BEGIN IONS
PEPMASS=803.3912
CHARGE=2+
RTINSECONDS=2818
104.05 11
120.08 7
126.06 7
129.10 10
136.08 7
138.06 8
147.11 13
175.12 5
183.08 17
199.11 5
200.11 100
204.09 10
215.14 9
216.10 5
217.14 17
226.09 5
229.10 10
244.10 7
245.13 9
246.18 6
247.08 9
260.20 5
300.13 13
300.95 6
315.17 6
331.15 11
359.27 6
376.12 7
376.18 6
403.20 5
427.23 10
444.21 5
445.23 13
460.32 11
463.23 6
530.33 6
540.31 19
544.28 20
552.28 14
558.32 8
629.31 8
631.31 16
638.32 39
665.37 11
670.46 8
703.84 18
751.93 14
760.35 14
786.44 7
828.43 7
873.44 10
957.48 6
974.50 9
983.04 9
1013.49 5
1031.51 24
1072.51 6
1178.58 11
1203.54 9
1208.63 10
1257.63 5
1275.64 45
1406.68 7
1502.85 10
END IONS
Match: AQMPFGTIESPANDK
Probability: 99%
Precursor mass error: +10.8 ppm; Explained intensity: 57%; Cleavages seen: 10 of 14; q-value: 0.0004; Species: Leuconostoc gasicomitatum; Precursor neutral mass: 1604.768 Da
Assignments:
104.05 imm(M)
120.08 imm(F)
129.10 y1-H2O
147.11 y1
183.08 b2-NH3
200.11 b2
215.14 int. TI
217.14 int. PF-CO
245.13 int. PF
331.15 b3
403.20 int. PFGT
544.28 y5
629.31 y12-H2O++
631.31 y6
638.32 y12++
703.84 y13++
760.35 y7
873.44 y8
974.50 y9
1031.51 y10
1178.58 y11
1257.63 y12-H2O
1275.64 y12
1406.68 y13
Looks chimeric with: LSNEPTYTPAEGNLNHPLTVIK [z=3] - y2 260.20, b3 315.17, y3 359.27, b4 444.21, y4 460.32, y6 670.46, y14 1502.85

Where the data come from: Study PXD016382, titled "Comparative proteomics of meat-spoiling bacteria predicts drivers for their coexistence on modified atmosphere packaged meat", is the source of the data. Sample details: material: bacterial cells; medium: meat simulation medium; time: exponential growth phase. Proteins were proteolysed with trypsin. Spectra were acquired by HCD fragmentation; the instrument was Q Exactive HF-X.